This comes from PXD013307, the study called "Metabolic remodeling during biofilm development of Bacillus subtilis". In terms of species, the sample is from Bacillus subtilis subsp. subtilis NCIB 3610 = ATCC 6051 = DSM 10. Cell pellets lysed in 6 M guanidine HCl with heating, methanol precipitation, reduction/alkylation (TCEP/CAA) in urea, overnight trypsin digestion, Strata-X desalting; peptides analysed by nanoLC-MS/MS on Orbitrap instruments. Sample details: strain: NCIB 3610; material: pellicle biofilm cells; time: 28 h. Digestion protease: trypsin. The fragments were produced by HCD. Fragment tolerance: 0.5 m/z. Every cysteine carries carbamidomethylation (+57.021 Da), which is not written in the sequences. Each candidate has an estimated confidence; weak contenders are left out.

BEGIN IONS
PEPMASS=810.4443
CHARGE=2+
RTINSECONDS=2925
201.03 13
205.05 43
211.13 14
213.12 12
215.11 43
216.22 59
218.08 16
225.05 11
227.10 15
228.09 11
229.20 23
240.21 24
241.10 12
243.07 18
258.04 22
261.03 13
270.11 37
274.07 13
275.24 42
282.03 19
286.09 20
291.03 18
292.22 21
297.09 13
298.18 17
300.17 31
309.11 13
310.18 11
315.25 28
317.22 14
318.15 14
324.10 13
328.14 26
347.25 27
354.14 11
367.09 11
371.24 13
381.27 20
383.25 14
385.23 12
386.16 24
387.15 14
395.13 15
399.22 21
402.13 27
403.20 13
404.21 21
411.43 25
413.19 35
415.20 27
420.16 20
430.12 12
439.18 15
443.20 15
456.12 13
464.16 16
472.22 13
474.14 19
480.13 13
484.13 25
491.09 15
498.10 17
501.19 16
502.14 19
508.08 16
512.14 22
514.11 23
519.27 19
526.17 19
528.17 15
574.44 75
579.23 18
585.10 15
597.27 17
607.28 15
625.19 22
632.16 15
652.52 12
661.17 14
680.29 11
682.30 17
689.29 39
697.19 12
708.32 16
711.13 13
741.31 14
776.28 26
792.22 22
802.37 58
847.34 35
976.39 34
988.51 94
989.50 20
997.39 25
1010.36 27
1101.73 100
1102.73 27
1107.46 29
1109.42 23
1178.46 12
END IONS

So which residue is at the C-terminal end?
That is lysine (K).

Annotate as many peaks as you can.
205.05 b2
274.07 b3-H2O
275.24 y2
292.22 b3
402.13 b4-H2O
404.21 y3
420.16 b4
501.19 b5-H2O
502.14 b5-NH3
519.27 b5
574.44 y5
632.16 b6
689.29 y6
802.37 y7
988.51 y8
989.50 y8 isotope
1101.73 y9
1102.73 y9 isotope

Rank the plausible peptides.
GFSQVLWLDGIEKK
Match probability: 0.99
Other candidates: none close

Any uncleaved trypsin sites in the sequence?
The peptide has 1, after K13.

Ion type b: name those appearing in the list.
b2, b3, b4, b5 and b6.

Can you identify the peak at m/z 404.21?
Peak m/z 404.21 -> y3: the last 3 residues (EKK), charge 1+.